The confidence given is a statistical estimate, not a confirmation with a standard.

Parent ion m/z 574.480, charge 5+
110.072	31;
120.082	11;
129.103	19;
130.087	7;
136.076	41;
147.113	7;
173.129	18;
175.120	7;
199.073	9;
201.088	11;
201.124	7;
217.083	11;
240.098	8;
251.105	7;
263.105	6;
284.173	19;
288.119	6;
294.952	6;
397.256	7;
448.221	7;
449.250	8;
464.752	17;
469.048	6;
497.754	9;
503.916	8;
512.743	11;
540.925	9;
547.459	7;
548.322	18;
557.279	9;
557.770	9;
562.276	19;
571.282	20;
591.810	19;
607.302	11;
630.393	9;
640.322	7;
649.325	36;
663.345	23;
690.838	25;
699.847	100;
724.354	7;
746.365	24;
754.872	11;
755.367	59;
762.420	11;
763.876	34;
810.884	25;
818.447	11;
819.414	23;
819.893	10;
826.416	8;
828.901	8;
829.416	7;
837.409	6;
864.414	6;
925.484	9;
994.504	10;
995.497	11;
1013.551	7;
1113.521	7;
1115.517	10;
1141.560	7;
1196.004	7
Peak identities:
| m/z | ion |
|---|---|
| 147.11 | y1 |
| 284.17 | y2 |
| 397.26 | y3 |
| 591.81 | y9++ |
| 649.33 | y10++ |
| 699.85 | y11++ |
| 763.88 | y12++ |
| 548.32 | b5 |
| 762.42 | b7 |
| 925.48 | b8 |
| 1141.56 | b10 |
| 571.28 | b10++ |
| 129.10 | y1-H2O |
| 130.09 | y1-NH3 |
| 640.32 | y10-H2O++ |
| 690.84 | y11-H2O++ |
| 754.87 | y12-H2O++ |
| 755.37 | y12-NH3++ |
| 819.89 | y13-NH3++ |
| 994.50 | b9-H2O |
| 497.75 | b9-H2O++ |
| 562.28 | b10-H2O++ |
| 199.07 | internal-SE-H2O |
| 201.09 | internal-EA |
| 217.08 | internal-SE |
| 251.11 | internal-YS |
| 288.12 | internal-SEA |
| 449.25 | internal-PTHI |
| 663.35 | internal-PTHIVD |
| 110.07 | immonium H |
| 136.08 | immonium Y |
Leading candidate: VPTHIVDYSEAEQTDEELREEIHK selected as M+1
Certainty: likely
Other contenders: VPTHIVDYSEAEQ(+0.98)TDEELREEIHK [long shot]
Deamidation and a 13C precursor both add about 1 Da.
Source protein: Mitochondrial Rho GTPase 2 (RHOT2, Q8IXI1); Position in protein: 51-74; Protein's organism: Homo sapiens

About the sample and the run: The sample material stems from Homo sapiens. The peptides come from proteins digested with trypsin. MS/MS fragmentation: HCD.